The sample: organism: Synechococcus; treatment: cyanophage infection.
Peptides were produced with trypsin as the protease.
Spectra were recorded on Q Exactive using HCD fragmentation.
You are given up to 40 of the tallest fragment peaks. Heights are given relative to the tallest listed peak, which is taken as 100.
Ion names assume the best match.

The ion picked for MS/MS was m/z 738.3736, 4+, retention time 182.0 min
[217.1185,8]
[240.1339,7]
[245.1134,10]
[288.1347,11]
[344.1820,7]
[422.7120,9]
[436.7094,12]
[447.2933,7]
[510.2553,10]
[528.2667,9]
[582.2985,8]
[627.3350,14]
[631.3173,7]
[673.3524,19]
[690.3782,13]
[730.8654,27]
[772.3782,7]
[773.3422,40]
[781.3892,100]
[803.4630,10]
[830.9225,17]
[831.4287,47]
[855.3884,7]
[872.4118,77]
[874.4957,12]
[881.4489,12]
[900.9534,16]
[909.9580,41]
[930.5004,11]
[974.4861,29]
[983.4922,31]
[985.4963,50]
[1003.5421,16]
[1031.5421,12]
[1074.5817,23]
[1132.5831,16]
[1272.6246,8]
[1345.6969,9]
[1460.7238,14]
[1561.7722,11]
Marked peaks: 447.2933 -> y4 | 690.3782 -> y6 | 803.4630 -> y7 | 874.4957 -> y8 | 1003.5421 -> y9 | 1074.5817 -> y10 | 1345.6969 -> y13 | 673.3524 -> y13^2+ | 1460.7238 -> y14 | 730.8654 -> y14^2+ | 1561.7722 -> y15 | 781.3892 -> y15^2+ | 830.9225 -> y16^2+ | 881.4489 -> y17^2+ | 909.9580 -> y18^2+ | 983.4922 -> y19^2+ | 773.3422 -> b7 | 872.4118 -> b8 | 436.7094 -> b8^2+ | 985.4963 -> b9 | 772.3782 -> y15-H2O^2+ | 900.9534 -> y18-H2O^2+ | 240.1339 -> b2-NH3 | 855.3884 -> b8-NH3 | 1272.6246 -> b12-H2O
Putative IDs:
* KQTGEDNVLFGTVTN[Deamidated]GDVAEAIQDATKK	0.98
Mods: deamidation on N15
Calculated mass: 2949.4567 Da
Precursor error: +2.9 ppm
Explained intensity: 74%
Bonds covered: 15 of 27
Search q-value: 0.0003
Residues the ladder does not order: K1-N7, G16-V18, Q23-D24, A25-K28